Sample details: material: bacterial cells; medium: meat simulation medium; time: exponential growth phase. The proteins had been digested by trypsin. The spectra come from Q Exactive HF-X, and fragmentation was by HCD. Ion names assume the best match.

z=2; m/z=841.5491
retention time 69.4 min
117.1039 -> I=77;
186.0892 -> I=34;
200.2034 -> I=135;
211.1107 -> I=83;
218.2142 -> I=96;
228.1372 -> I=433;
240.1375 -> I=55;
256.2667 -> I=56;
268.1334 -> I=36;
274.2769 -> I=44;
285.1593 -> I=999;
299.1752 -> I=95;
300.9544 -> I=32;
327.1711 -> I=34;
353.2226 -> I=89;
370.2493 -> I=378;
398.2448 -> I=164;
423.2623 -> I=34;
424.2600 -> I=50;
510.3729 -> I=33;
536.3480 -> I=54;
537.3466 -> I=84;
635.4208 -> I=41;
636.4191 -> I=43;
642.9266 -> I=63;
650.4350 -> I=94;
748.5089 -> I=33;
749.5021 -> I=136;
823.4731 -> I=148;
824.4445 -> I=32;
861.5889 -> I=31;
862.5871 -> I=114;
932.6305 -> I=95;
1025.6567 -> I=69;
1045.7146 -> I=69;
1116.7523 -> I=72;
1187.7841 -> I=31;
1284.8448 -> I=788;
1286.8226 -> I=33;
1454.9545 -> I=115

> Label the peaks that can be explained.
* 186.0892 = internal-QG
* 211.1107 = b2-NH3
* 228.1372 = b2
* 240.1375 = internal-PAA
* 268.1334 = b3-NH3
* 285.1593 = b3
* 299.1752 = internal-QGL
* 353.2226 = internal-LPAA
* 370.2493 = a4
* 398.2448 = b4
* 423.2623 = y3
* 424.2600 = internal-PAAIA
* 536.3480 = y4
* 537.3466 = internal-PAAIAL
* 635.4208 = y5
* 642.9266 = y12++
* 748.5089 = y6
* 861.5889 = y7
* 932.6305 = y8
* 1045.7146 = y9
* 1116.7523 = y10
* 1187.7841 = y11
* 1284.8448 = y12
* 1454.9545 = y14

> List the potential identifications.
VQGLPAAIALLVLYLK, 99%

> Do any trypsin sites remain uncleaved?
It has none.

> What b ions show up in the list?
b2, b3 and b4.

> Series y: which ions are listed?
y3, y4, y5, y6, y7, y8, y9, y10, y11, y12 and y14.